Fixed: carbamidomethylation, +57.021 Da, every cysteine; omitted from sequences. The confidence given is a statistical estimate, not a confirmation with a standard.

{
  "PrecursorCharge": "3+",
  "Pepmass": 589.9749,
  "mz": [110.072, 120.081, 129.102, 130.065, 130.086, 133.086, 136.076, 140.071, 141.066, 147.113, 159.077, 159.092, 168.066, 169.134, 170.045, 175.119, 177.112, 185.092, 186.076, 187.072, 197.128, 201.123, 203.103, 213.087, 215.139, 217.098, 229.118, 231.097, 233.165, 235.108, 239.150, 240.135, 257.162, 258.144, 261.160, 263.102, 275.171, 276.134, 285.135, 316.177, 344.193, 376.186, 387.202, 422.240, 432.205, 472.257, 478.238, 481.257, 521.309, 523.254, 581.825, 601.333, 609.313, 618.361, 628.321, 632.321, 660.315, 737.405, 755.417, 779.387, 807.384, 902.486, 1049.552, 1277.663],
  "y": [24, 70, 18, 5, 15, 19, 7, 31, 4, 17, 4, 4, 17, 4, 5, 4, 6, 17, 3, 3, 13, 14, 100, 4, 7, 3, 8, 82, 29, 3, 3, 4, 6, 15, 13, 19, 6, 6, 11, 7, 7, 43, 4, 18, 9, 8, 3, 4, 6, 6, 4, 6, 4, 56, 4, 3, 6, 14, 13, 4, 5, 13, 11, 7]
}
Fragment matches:
m/z 203.103: a2
m/z 231.097: b2
m/z 120.081: Imm-F
m/z 618.361: y5
m/z 376.186: int(LFD)
m/z 110.072: Imm-H
m/z 263.102: int(FD)
m/z 129.102: y1-H2O
m/z 422.240: y3
m/z 147.113: y1
m/z 130.086: y1-NH3
m/z 258.144: y2-NH3
m/z 201.123: int(DL-CO)
m/z 902.486: y7
m/z 755.417: y6
m/z 261.160: y4++
m/z 197.128: int(PV)
m/z 285.135: int(FH)
m/z 1049.552: y8
m/z 432.205: int(FFH)
m/z 472.257: int(PVFQ)
m/z 229.118: int(DL)
m/z 1277.663: y10
m/z 275.171: y2
m/z 601.333: y5-NH3
m/z 523.254: int(FDLF)
m/z 257.162: y2-H2O
m/z 521.309: y4
m/z 276.134: int(FQ)
m/z 169.134: int(PV-CO)
m/z 213.087: b2-H2O
m/z 581.825: y9++
m/z 481.257: int(FHPV)
m/z 235.108: int(FD-CO)
Match: TELFDLFFHPVFQK (99%)
Modifications: none
Chemical formula: C88H122N18O21
Monoisotopic mass: 1766.9032 Da
Matched intensity: 73%
Bonds covered: 11 of 13
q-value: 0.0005
Precursor neutral mass: 1766.903 Da
Residues the ladder does not order: T1-E2, L3-F4

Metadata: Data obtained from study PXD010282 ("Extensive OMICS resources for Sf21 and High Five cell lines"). Species in the dataset: Spodoptera frugiperda and Trichoplusia ni. Sample details: strain: Sf21; material: cells; extract: tryptic peptides, high pH reversed-phase prefractionated; method: MaxQuant Andromeda peak list, HCD FTMS. The proteins underwent trypsin digestion. Note that fragments of known charge are reported as if singly charged.